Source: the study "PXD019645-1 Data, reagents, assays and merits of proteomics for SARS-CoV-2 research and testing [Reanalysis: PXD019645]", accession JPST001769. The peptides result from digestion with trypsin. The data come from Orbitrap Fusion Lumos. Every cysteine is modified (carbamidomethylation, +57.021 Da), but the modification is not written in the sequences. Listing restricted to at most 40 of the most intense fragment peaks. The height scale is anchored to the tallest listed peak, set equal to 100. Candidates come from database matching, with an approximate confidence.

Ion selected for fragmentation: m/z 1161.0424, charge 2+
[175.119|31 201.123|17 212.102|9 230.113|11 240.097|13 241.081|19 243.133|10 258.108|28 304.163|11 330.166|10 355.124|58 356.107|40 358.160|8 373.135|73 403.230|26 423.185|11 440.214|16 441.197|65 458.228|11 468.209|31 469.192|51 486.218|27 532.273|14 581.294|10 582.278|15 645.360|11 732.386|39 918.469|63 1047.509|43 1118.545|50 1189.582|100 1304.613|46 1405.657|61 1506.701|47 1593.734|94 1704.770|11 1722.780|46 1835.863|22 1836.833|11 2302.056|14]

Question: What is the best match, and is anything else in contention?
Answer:
#1 QEDILESTTDAAEWSLEVER, probability 99%

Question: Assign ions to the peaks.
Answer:
- y(1), 175.119
- internal-SL, 201.123
- a(2), 230.113
- b(2)-H2O, 240.097
- b(2)-NH3, 241.081
- internal-LE, 243.133
- b(2), 258.108
- y(2), 304.163
- internal-LES, 330.166
- b(3)-H2O, 355.124
- b(3)-NH3, 356.107
- internal-EDI, 358.160
- b(3), 373.135
- y(3), 403.230
- a(4), 458.228
- b(4)-H2O, 468.209
- b(4)-NH3, 469.192
- b(4), 486.218
- y(4), 532.273
- b(5)-H2O, 581.294
- b(5)-NH3, 582.278
- y(5), 645.360
- y(6), 732.386
- y(7), 918.469
- y(8), 1047.509
- y(9), 1118.545
- y(10), 1189.582
- y(11), 1304.613
- y(12), 1405.657
- y(13), 1506.701
- y(14), 1593.734
- y(15)-H2O, 1704.770
- y(15), 1722.780
- y(16), 1835.863

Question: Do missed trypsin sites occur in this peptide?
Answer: Zero missed sites.